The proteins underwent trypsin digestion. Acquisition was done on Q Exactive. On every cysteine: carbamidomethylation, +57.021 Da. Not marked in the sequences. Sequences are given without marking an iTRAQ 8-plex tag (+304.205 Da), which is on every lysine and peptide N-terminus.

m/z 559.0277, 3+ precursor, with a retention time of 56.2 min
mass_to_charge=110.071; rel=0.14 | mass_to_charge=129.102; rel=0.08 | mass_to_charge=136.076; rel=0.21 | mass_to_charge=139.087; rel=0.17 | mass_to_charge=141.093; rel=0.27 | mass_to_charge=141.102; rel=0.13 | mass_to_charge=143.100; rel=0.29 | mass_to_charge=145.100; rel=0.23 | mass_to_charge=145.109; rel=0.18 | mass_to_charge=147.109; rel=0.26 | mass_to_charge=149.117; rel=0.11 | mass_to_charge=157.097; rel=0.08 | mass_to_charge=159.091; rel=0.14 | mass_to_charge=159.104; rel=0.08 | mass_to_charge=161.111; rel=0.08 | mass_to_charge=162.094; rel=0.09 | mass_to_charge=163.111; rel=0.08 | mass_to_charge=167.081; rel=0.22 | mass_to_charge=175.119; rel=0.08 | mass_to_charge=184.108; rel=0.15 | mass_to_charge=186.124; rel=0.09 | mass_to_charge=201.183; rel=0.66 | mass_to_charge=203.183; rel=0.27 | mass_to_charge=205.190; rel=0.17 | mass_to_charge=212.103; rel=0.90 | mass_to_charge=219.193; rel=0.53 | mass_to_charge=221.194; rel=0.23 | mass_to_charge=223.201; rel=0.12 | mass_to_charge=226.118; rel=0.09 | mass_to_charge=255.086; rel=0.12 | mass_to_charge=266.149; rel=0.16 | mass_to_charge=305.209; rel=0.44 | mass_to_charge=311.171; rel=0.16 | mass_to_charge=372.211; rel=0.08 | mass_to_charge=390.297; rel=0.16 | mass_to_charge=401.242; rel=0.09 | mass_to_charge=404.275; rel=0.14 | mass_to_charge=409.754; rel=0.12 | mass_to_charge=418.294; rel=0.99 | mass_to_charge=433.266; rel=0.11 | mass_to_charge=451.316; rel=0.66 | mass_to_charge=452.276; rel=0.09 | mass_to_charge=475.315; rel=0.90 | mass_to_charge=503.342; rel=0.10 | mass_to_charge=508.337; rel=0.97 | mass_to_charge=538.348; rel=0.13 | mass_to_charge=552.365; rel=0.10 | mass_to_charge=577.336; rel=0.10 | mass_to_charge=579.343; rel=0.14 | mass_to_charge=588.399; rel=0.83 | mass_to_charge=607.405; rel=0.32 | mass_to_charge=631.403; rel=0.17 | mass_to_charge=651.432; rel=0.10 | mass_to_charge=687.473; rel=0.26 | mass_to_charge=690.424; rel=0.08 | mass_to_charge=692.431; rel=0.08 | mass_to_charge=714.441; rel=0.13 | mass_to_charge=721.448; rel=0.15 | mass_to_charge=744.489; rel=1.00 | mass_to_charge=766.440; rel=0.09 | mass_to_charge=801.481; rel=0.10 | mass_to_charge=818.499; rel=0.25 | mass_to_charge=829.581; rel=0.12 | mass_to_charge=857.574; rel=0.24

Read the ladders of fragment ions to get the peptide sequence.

The precursor at m/z 559.0277, charge 3+, has a neutral mass of 1674.061 Da.

y ladder as read from the C-terminus, with water plus a proton (19.018) as the base:
y1 451.316: +432.298 = K(+304.21)
y2 508.337: +57.021 = G
y3 607.405: +99.068 = V
y4 721.448: +114.043 = N
y5 818.499: +97.051 = P
MH+ - last y ion: 856.57 = a gap, not read here

b ladder as read from the N-terminus, with a proton (1.007) as the base:
b1 418.294: +417.287 = L/I with the terminal +304.21
b2 475.315: +57.021 = G
b3 588.399: +113.084 = L/I
b4 687.473: +99.074 = V
b5 744.489: +57.016 = G
b6 857.574: +113.085 = L/I

Match = IGIVGLPNVGK, mass (calc.) = 1674.065 Da. The ladders do not distinguish L from I.

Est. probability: 99%
Peak identities:
744.49	b5
418.29	b1
508.34	y2
212.10	int. PN
475.32	b2
588.40	b3
451.32	y1
305.21	intact tag
607.41	y3
687.47	b4
818.50	y5
857.57	b6
311.17	int. PNV
390.30	a1
721.45	y4
184.11	int. PN-28
829.58	a6
409.75	y5^2+
801.48	y5-17
401.24	y5-17^2+
157.10	int. VG
129.10	int. VG-28